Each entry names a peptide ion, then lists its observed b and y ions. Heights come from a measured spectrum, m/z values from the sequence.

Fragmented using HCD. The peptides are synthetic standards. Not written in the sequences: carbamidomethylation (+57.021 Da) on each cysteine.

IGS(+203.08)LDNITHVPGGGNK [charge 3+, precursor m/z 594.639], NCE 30
147.113 ... 0.05 = y1
171.113 ... 0.02 = b2
261.156 ... 0.02 = y2
318.177 ... 0.01 = y3
375.199 ... 0.03 = y4
432.220 ... 0.05 = y5
529.273 ... 1.00 = y6
628.341 ... 0.16 = y7
765.400 ... 0.09 = y8

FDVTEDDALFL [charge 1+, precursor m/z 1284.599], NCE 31
263.103 ... 0.75 = b2
279.170 ... 0.20 = y2
362.171 ... 0.38 = b3
463.219 ... 0.56 = b4
592.261 ... 0.28 = b5
707.288 ... 0.32 = b6
822.315 ... 0.52 = b7
893.352 ... 1.00 = b8
1006.436 ... 0.31 = b9

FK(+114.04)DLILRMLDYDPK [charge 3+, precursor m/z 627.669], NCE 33
147.113 ... 0.09 = y1
244.166 ... 1.00 = y2
253.124 ... 0.03 = b3²⁺
390.214 ... 0.05 = b2
500.801 ... 0.02 = b7²⁺
505.241 ... 0.04 = b3
522.256 ... 0.04 = y4
566.321 ... 0.01 = b8²⁺
618.325 ... 0.03 = b4
632.342 ... 0.04 = y10²⁺
680.376 ... 0.04 = b10²⁺
688.884 ... 0.03 = y11²⁺
731.409 ... 0.04 = b5
746.397 ... 0.13 = y12²⁺
761.908 ... 0.01 = b11²⁺
819.421 ... 0.07 = b12²⁺
867.466 ... 0.05 = y13²⁺
1000.594 ... 0.02 = b7
1150.593 ... 0.01 = y9
1491.788 ... 0.02 = y12

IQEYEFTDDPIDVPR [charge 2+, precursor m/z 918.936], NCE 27
175.119 ... 0.04 = y1
242.150 ... 0.83 = b2
272.172 ... 0.68 = y2
371.193 ... 0.63 = b3
371.240 ... 0.35 = y3
486.267 ... 0.16 = y4
534.256 ... 0.16 = b4
599.351 ... 0.03 = y5
663.298 ... 0.20 = b5
696.404 ... 1.00 = y6
798.365 ... 0.04 = y13²⁺
810.367 ... 0.12 = b6
811.431 ... 0.33 = y7
862.394 ... 0.07 = y14²⁺
911.415 ... 0.05 = b7
926.458 ... 0.45 = y8
1026.442 ... 0.06 = b8
1027.505 ... 0.80 = y9
1141.468 ... 0.09 = b9
1174.574 ... 0.91 = y10
1303.616 ... 0.53 = y11
1351.605 ... 0.01 = b11
1466.680 ... 0.49 = y12
1565.701 ... 0.04 = b13
1595.722 ... 0.54 = y13

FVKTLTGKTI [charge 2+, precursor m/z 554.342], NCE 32
132.102 ... 0.53 = y1
233.150 ... 1.00 = y2
247.144 ... 0.44 = b2
361.245 ... 0.13 = y3
375.239 ... 0.10 = b3
418.266 ... 0.15 = y4
431.274 ... 0.80 = y8²⁺
438.271 ... 0.13 = b8²⁺
476.287 ... 0.32 = b4
480.808 ... 0.13 = y9²⁺
488.795 ... 0.20 = b9²⁺
519.314 ... 0.31 = y5
589.371 ... 0.26 = b5
632.398 ... 0.28 = y6
690.419 ... 0.13 = b6
733.445 ... 0.53 = y7
747.440 ... 0.17 = b7
861.540 ... 0.95 = y8
875.535 ... 0.42 = b8

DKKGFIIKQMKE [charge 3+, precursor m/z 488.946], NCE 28
148.060 ... 1.00 = y1
244.129 ... 0.09 = b2
276.155 ... 0.19 = y2
332.178 ... 0.12 = y5²⁺
345.203 ... 0.03 = b6²⁺
372.224 ... 0.03 = b3
388.720 ... 0.06 = y6²⁺
407.196 ... 0.06 = y3
445.262 ... 0.19 = y7²⁺
529.821 ... 0.06 = b9²⁺
535.254 ... 0.16 = y4
547.307 ... 0.22 = y9²⁺
595.342 ... 0.19 = b10²⁺
611.355 ... 0.59 = y10²⁺
659.389 ... 0.22 = b11²⁺
663.349 ... 0.31 = y5
689.398 ... 0.16 = b6
776.433 ... 0.09 = y6
802.482 ... 0.09 = b7